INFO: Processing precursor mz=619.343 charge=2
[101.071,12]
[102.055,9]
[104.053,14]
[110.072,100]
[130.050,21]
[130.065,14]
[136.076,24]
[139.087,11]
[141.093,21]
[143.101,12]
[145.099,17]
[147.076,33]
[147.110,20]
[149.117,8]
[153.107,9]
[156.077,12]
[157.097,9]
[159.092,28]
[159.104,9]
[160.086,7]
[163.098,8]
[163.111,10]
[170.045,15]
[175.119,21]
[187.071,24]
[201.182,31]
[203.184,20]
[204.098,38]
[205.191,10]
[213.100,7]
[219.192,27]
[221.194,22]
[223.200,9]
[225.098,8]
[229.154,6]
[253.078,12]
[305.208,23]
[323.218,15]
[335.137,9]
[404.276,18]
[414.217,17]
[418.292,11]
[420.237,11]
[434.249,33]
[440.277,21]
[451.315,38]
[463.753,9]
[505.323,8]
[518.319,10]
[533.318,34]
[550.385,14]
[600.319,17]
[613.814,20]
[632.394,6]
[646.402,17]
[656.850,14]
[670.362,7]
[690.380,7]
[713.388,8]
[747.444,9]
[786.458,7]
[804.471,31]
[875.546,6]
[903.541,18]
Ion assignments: 101.071 immonium Q, 102.055 immonium E, 104.053 immonium M, 130.050 y_1-NH3, 147.076 y_1, 187.071 y_2-NH3, 204.098 y_2, 305.208 cleaved tag, 335.137 y_3, 434.249 b_1, 505.323 a_2, 533.318 b_2, 646.402 b_3, 747.444 b_4, 786.458 b_5-H2O, 804.471 b_5, 875.546 a_6, 903.541 b_6
Proposed sequence: [iTRAQ8plex]-EVITGVMGQ (confidence 99%)
Chemical formula: C46[13C]7H92N13[15N]O17S | Calculated mass: 1236.6691 Da | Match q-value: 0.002 | Protein's organism: Penaeus vannamei | Stretches of unproven order: none

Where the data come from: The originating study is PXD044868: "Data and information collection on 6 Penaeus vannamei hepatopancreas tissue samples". Source organism: Penaeus vannamei. Recorded for this sample: material: hepatopancreas; treatment: white spot syndrome virus infection; time: 12 h post infection. The digest was prepared with trypsin. MS used: Q Exactive HF.